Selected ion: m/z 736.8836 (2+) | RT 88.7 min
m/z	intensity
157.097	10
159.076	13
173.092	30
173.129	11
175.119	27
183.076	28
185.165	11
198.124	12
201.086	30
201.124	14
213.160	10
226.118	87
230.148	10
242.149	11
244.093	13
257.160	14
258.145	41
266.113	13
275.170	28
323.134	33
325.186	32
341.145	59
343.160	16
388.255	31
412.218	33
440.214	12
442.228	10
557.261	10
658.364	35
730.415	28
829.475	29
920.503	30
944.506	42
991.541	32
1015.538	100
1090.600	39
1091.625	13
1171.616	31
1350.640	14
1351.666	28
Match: EATGVADVNEVIQK (very strong)
Formula: C62H105N17O24
Calculated mass: 1471.7518 Da
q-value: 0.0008
Stretches of unproven order: E1-A2, G4-V5, V8-V11, Q13-K14
Fragment annotation:
157.097	10	int(GV)
159.076	13	int(TG)
173.092	30	a2+
173.129	11	none
175.119	27	none
183.076	28	b2-H2O+
185.165	11	int(VI-CO)
198.124	12	none
201.086	30	b2+
201.124	14	none
213.160	10	int(VI)
226.118	87	none
230.148	10	none
242.149	11	int(IQ)
244.093	13	int(NE)
257.160	14	y2-H2O+
258.145	41	y2-NH3+
266.113	13	none
275.170	28	y2+
323.134	33	none
325.186	32	none
341.145	59	b4-H2O+
343.160	16	int(VNE)
388.255	31	y3+
412.218	33	none
440.214	12	b5-H2O+
442.228	10	int(VNEV)
557.261	10	none
658.364	35	none
730.415	28	none
829.475	29	y7+
920.503	30	none
944.506	42	y8+
991.541	32	none
1015.538	100	y9+
1090.600	39	none
1091.625	13	none
1171.616	31	y11+
1350.640	14	none
1351.666	28	none

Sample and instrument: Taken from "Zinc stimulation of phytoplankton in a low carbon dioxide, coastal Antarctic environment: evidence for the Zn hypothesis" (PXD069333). The protease here was trypsin. The instrument used was Orbitrap Fusion.